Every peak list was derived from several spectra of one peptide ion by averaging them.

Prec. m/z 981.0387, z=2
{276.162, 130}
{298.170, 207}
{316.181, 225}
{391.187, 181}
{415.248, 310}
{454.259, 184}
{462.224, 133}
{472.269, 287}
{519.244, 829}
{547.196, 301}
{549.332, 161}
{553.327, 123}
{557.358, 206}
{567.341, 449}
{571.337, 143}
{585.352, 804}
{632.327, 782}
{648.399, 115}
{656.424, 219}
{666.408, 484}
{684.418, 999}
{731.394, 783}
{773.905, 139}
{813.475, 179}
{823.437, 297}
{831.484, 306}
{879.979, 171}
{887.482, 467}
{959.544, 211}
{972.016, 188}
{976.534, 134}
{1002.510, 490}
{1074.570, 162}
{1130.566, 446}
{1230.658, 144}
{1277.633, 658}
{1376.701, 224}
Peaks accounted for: y2 = 276.162, b3-H2O = 298.170, b3 = 316.181, y3 = 391.187, b4 = 415.248, b5-H2O = 454.259, y4 = 462.224, b5 = 472.269, y5 = 519.244, a6 = 557.358, b6-H2O = 567.341, b6 = 585.352, y6 = 632.327, a7 = 656.424, b7-H2O = 666.408, b7 = 684.418, y7 = 731.394, y15++ = 773.905, b8-H2O = 813.475, y16++ = 823.437, b8 = 831.484, y17++ = 879.979, y9 = 887.482, b9 = 959.544, parent-H2O++ = 972.016, y10 = 1002.510, b10 = 1074.570, y11 = 1130.566, b12 = 1230.658, y12 = 1277.633, y13 = 1376.701
Peptide call: TTIVGLVFQDGVVLGADTR
Certainty: 0.99
Next best: none
Formula: C87H145N23O28; Calculated mass: 1960.0629 Da; Intensity explained: 92%

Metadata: The sample was prepared from Zea mays. Fragmented using CID.